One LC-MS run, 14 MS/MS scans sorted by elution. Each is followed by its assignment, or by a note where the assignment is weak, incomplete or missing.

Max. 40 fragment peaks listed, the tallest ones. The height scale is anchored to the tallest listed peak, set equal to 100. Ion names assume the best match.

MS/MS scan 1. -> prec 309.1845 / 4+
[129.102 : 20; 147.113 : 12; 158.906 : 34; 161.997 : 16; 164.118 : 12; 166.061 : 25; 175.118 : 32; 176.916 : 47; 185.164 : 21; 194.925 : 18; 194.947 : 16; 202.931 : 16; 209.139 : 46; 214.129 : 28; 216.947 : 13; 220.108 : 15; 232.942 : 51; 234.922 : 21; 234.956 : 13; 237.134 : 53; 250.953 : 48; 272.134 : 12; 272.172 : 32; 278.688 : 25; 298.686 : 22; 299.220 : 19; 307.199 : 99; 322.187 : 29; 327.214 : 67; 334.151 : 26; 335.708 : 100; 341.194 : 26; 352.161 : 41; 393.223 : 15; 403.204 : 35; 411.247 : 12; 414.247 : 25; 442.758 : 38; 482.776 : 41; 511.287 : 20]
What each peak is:
175.118  y1 +R
272.172  y2 +P
335.708  y4^2 +K(+114.04)R
393.223  y5^2 +D
442.758  y6^2 +V
511.287  y7^2 +H
341.194  y7^3
411.247  y3-17
185.164  a2
352.161  HVD internal
Matches:
  LVHVDK(+114.04)RPR	99%
PTMs: a diglycine remnant of ubiquitin on K6
Calculated mass: 1232.7102 Da
Mass error: -1.0 ppm
Species: Mus musculus

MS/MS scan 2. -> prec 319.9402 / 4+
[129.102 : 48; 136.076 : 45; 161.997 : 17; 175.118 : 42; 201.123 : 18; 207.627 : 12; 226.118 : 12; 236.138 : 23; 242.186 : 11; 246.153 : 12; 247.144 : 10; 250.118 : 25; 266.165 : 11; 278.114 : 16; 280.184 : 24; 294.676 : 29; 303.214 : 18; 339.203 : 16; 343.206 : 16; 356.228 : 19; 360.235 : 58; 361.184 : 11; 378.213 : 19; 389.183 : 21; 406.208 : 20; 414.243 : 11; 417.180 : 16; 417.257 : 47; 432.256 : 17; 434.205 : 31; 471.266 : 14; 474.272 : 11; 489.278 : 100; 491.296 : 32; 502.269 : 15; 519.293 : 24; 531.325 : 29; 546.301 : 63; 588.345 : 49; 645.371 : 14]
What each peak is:
175.118  y1 +R
417.257  y2 +K(+114.04)
546.301  y3 +E
645.371  y4 +V
242.186  b2 +IK
356.228  b3 +N
519.293  b4 +Y
339.203  b3-17
502.269  b4-17
491.296  a4
406.208  KNY internal
136.076  imm. Y
Matches:
  IKNYIVEK(+114.04)R	80%
  IK(+114.04)NYIVEKR	20%

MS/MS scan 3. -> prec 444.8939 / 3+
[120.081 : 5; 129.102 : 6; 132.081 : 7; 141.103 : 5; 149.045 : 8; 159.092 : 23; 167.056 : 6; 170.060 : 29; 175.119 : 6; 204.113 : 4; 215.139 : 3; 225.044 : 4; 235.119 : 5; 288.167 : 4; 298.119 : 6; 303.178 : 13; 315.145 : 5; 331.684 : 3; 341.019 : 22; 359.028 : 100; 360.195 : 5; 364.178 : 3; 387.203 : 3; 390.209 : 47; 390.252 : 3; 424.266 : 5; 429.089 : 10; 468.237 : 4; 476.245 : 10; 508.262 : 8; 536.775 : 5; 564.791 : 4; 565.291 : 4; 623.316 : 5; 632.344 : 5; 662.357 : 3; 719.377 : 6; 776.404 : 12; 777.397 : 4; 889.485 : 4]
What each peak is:
175.119  y1 +R
303.178  y3 +GA
390.209  y4 +S
632.344  y5 +K(+114.04)
719.377  y6 +S
360.195  y6^2
776.404  y7 +G
889.485  y8 +L
315.145  b2 +WQ
564.791  y10-18^2
565.291  y10-17^2
298.119  b2-17
159.092  imm. W
Matches:
  WQELGSK(+114.04)SGAR	99%
PTMs: a diglycine remnant of ubiquitin on K7
Calculated mass: 1331.6582 Da
Mass error: +1.2 ppm
Species: Mus musculus

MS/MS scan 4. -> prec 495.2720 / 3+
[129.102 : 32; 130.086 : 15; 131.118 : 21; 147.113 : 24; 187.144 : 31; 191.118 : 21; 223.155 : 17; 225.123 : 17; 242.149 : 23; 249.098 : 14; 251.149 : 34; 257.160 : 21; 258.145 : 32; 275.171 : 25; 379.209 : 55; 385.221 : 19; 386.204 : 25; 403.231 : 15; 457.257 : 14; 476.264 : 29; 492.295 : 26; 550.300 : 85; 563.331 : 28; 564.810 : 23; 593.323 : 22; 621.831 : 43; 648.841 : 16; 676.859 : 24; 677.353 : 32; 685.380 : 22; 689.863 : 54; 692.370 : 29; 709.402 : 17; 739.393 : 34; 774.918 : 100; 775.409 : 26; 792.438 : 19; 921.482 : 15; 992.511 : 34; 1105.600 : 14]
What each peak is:
147.113  y1 +K
275.171  y2 +Q
403.231  y3 +Q
550.300  y4 +F
792.438  y5 +K(+114.04)
921.482  y6 +E
992.511  y7 +A
1105.600  y8 +L
621.831  y9^2 +H
242.149  b2 +LQ
379.209  b3 +H
492.295  b4 +L
563.331  b5 +A
692.370  b6 +E
129.102  y1-18
130.086  y1-17
257.160  y2-18
258.145  y2-17
385.221  y3-18
386.204  y3-17
775.409  y5-17
676.859  y10-18^2
677.353  y10-17^2
225.123  b2-17
223.155  HL-28 internal
251.149  HL internal
Matches:
  LQHLAEK(+114.04)FQQK	99%
PTMs: a diglycine remnant of ubiquitin on K7
Calculated mass: 1482.7943 Da
Mass error: -0.1 ppm
Species: Mus musculus

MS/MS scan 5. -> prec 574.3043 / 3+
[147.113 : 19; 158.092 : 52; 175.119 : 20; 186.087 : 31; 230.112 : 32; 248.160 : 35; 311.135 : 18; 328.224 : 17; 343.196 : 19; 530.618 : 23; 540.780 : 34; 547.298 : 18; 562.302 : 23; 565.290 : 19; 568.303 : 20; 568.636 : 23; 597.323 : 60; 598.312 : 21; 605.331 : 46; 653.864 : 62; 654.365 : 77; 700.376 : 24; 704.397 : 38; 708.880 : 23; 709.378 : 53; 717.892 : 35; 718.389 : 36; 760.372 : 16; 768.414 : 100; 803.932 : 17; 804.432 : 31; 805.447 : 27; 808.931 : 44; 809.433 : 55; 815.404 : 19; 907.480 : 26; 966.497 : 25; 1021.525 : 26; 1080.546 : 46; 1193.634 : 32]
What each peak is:
175.119  y1 +R
966.497  y6
1080.546  y7 +N
540.780  y7^2
1193.634  y8 +L
597.323  y8^2
653.864  y9^2 +I
717.892  y10^2 +Q
768.414  y11^2 +T
803.932  y12^2 +A
186.087  b2 +NA
708.880  y10-18^2
709.378  y10-17^2
562.302  b10-18^2
158.092  a2
568.303  p-18^3
568.636  p-17^3
230.112  TQ internal
343.196  TQI internal
654.365  y9^2 13C
718.389  y10^2 13C
804.432  y12^2 13C
Matches:
  NATQILNEKEYK(+114.04)R	55%
  NATQILNEK(+114.04)EYKR	45%

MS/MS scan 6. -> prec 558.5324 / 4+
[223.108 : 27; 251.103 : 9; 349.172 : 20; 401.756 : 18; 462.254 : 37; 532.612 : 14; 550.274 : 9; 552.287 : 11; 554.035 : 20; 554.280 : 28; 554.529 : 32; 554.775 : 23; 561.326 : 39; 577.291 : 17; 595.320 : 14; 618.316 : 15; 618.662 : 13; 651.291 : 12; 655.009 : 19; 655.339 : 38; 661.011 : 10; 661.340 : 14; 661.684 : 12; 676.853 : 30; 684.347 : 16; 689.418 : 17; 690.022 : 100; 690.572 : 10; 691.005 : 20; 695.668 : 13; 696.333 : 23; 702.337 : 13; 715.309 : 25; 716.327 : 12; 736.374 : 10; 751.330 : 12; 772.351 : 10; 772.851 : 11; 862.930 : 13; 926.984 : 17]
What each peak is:
349.172  y3 +SDK
462.254  y4 +L
561.326  y5 +V
689.418  y6 +K
401.756  y7^2 +I
595.320  y10^2 +EEE
676.853  y11^2 +Y
532.612  y13^3 +DK
862.930  y14^2 +E
926.984  y15^2 +K
661.011  y16^3 +Q
690.022  y17^3 +S
251.103  b2 +YS
751.330  b6
715.309  b11^2
695.668  b17^3
223.108  a2
554.035  p-18^4
554.280  p-17^4
554.529  p-17^4 13C
554.775  p-17^4 13C2
661.340  y16^3 13C
Matches:
  YSQKEDKYEEEIKVLSDK	99%
PTMs: none
Calculated mass: 2230.1005 Da
Mass error: -0.0 ppm
Species: Mus musculus

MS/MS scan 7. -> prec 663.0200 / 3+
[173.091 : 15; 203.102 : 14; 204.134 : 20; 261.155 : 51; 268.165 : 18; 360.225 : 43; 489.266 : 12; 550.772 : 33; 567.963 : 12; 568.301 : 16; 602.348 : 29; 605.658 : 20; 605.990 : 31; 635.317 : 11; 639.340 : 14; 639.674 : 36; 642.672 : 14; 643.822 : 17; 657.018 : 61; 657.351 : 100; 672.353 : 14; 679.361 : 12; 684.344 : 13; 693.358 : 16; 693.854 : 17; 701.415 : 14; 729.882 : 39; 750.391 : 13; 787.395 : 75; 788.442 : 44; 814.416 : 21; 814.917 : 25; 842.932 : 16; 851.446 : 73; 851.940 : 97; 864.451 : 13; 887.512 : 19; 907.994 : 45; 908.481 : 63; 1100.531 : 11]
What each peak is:
204.134  y2 +GK
261.155  y3 +G
360.225  y4 +V
489.266  y5 +E
602.348  y6 +L
701.415  y7 +V
788.442  y8 +S
887.512  y9 +V
729.882  y14^2
787.395  y15^2 +D
851.446  y16^2 +K
567.963  y16^3
907.994  y17^2 +L
605.658  y17^3
639.340  y18^3 +T
173.091  b2 +AT
1100.531  b10
550.772  b10^2
643.822  b12^2 +VS
693.358  b13^2 +V
814.416  b15^2 +LE
842.932  y16-17^2
268.165  b3-18
635.317  b12-17^2
684.344  b13-18^2
657.018  p-18^3
657.351  p-17^3
568.301  y16^3 13C
605.990  y17^3 13C
693.854  b13^2 13C
814.917  b15^2 13C
Matches:
  ATLKDDRGQDVSVLEVGGK	99%
PTMs: none
Calculated mass: 1986.0382 Da
Mass error: -0.0 ppm
Species: Mus musculus

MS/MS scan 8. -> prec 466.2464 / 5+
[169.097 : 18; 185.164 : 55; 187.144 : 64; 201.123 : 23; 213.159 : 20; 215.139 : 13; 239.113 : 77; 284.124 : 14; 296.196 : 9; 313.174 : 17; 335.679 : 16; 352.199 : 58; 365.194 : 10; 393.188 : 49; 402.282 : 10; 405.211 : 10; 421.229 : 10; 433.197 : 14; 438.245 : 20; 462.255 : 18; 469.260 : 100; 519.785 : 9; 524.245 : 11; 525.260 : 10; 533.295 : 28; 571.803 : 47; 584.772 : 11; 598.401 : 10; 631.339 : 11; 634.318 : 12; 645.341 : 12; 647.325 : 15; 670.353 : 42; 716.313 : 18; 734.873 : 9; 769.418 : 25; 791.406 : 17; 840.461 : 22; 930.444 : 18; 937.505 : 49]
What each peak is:
937.505  y9
469.260  y9^2
313.174  y9^3
519.785  y10^2 +T
670.353  b5
335.679  b5^2
769.418  b6 +V
645.341  b10^2
634.318  y6-17
571.803  b9-18^2
Matches:
  AK(+114.04)ELNVMFIETSAKAGYNVK	45%
  something unlisted	55%

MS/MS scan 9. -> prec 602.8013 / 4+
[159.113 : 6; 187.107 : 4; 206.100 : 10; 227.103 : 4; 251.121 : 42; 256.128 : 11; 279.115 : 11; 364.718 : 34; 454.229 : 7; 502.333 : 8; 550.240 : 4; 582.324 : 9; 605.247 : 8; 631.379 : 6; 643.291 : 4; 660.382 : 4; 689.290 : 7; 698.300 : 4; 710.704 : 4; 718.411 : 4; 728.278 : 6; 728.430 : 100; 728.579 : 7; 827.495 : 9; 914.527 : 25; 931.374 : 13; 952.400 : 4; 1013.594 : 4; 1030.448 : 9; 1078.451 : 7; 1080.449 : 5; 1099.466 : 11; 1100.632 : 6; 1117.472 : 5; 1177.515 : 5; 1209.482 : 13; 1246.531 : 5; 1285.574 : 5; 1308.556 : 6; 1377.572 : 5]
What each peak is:
502.333  y4
631.379  y5 +E
728.430  y6 +P
364.718  y6^2
827.495  y7 +V
914.527  y8 +S
1013.594  y9 +V
1100.632  y10 +S
710.704  y19^3
279.115  b2 +MF
1080.449  b9
1209.482  b10 +E
605.247  b10^2
1308.556  b11 +V
698.300  b12^2 +S
1377.572  b12-18
689.290  b12-18^2
251.121  a2
159.113  VS-28 internal
187.107  VS internal
227.103  PE internal
454.229  PEVQ internal
582.324  PEVQK internal
Matches:
  MFFASHTEEEVSVSVPEVQKK	99%
PTMs: none
Calculated mass: 2407.1730 Da
Mass error: +1.3 ppm
Species: Mus musculus

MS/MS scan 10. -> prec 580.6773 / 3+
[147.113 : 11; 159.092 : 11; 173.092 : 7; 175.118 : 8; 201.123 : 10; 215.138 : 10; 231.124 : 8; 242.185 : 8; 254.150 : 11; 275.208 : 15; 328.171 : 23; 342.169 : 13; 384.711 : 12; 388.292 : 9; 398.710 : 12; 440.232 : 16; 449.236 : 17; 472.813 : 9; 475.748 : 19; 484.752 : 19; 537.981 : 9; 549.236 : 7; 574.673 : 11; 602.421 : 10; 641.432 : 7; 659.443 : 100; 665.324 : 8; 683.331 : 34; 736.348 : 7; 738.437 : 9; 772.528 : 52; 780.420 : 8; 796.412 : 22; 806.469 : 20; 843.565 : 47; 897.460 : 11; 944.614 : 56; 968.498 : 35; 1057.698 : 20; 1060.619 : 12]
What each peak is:
147.113  y1 +K
275.208  y2 +K
388.292  y3 +L
602.421  y5 +TI
659.443  y6 +G
772.528  y7 +L
843.565  y8 +A
944.614  y9 +T
472.813  y9^2
1057.698  y10 +L
806.469  y15^2
537.981  y15^3
683.331  b6
342.169  b6^2
796.412  b7 +L
398.710  b7^2
897.460  b8 +T
449.236  b8^2
968.498  b9 +A
484.752  b9^2
641.432  y6-18
665.324  b6-18
440.232  b8-18^2
475.748  b9-18^2
574.673  p-18^3
173.092  TA internal
201.123  TV internal
215.138  LT internal
242.185  LK internal
Matches:
  KHGC(+57.02)TVLTALGTILKK	99%
PTMs: carbamidomethylation on C4
Calculated mass: 1739.0128 Da
Mass error: -1.5 ppm
Species: Mus musculus

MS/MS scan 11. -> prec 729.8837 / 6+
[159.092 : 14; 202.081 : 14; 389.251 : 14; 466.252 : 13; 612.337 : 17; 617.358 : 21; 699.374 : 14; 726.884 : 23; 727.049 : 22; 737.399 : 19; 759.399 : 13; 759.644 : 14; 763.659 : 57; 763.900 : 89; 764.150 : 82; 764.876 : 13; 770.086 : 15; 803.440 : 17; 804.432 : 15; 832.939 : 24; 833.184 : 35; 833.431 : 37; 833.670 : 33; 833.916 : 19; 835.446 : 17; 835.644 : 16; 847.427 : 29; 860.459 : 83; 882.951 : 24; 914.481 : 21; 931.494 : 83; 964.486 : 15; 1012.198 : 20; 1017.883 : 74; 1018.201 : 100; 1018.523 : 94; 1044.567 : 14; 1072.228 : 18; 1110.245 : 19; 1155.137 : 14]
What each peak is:
389.251  y3 +KNK
617.358  y5 +LD
803.440  y6 +W
860.459  y7 +G
931.494  y8 +A
466.252  y8^2
847.427  y15^2
882.951  y16^2 +A
964.486  y17^2 +Y
202.081  b2 +SN
1018.523  b28^3
914.481  y8-17
759.399  y13-18^2
726.884  p-18^6
727.049  p-17^6
159.092  imm. W
Matches:
  SNNFQKPKPTKGKAEAHFSLVHYAGTVDYNIAGWLDKNK	90%
PTMs: none
Calculated mass: 4373.2345 Da
Mass error: +5.5 ppm
Species: Mus musculus

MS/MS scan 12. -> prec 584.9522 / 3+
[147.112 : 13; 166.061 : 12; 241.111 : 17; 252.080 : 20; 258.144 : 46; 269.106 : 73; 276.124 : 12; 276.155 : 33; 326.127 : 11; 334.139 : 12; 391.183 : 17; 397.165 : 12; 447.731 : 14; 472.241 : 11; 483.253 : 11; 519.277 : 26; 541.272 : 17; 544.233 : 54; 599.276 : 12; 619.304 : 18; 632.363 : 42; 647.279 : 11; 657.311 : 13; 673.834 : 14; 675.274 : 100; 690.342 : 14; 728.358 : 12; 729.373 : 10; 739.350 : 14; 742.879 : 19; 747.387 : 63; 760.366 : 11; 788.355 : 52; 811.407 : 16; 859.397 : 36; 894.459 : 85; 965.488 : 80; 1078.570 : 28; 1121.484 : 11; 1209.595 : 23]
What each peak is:
147.112  y1 +K
276.155  y2 +E
391.183  y3 +D
519.277  y4 +K
632.363  y5 +L
747.387  y6 +D
894.459  y7 +F
447.731  y7^2
965.488  y8 +A
483.253  y8^2
1078.570  y9 +L
742.879  y13^2
811.407  y14^2 +H
541.272  y14^3
269.106  b2 +MH
326.127  b3 +G
397.165  b4 +A
544.233  b5 +F
675.274  b6 +M
788.355  b7 +L
859.397  b8 +A
1121.484  b10 +FD
739.350  b13^2 +LKD
258.144  y2-18
729.373  y6-18
241.111  a2
647.279  a6
760.366  a7
334.139  AFD internal
472.241  DLKD internal
Matches:
  MHGAFMLAFDLKDEK	99%
PTMs: none
Calculated mass: 1751.8375 Da
Mass error: -1.6 ppm
Species: Mus musculus

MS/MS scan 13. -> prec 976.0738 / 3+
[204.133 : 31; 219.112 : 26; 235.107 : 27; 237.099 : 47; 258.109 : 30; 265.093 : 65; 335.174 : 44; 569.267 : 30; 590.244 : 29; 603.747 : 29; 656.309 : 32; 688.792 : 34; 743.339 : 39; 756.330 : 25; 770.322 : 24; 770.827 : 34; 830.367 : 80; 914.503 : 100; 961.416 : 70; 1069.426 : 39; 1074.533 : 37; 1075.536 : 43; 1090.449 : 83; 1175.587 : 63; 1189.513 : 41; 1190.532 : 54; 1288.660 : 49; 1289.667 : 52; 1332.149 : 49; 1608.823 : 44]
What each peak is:
204.133  y2 +GK
335.174  y3 +M
569.267  y5 +SF
656.309  y6 +S
743.339  y7 +S
830.367  y8 +S
961.416  y9 +M
1090.449  y10 +E
1189.513  y11 +V
219.112  b2 +FA
Matches:
  FASMSAQSMSSMQESFVEMSSSSFMGK	90%
PTMs: none
Calculated mass: 2925.1999 Da
Mass error: -0.1 ppm
Species: Mus musculus
Further peaks fit a co-eluting peptide: AGHPFMWNEHLGYVLTC(+57.02)PSNLGTGLR (3+), giving y9 914.503, y10 1074.533, y11 1175.587, y12 1288.660

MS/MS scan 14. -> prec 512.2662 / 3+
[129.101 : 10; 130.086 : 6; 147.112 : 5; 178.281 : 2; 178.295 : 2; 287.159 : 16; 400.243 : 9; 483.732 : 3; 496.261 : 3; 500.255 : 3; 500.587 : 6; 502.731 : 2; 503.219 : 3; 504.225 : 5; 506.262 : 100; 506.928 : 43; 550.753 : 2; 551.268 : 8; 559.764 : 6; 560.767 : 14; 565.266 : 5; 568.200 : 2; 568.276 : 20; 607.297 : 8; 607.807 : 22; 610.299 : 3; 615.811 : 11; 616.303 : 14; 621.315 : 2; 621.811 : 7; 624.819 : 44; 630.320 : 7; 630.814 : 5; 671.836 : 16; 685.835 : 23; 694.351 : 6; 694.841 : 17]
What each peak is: no assignments
Matches: unassigned

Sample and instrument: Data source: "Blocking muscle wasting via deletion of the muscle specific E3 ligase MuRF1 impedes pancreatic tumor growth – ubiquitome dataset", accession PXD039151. Sample source (organism): Mus musculus. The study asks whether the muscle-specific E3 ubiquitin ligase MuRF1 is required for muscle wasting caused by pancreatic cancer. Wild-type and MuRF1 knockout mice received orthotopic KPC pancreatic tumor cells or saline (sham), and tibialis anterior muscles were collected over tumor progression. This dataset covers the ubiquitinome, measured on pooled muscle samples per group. The digestion used trypsin. Data were collected with HCD fragmentation on Orbitrap Fusion Lumos.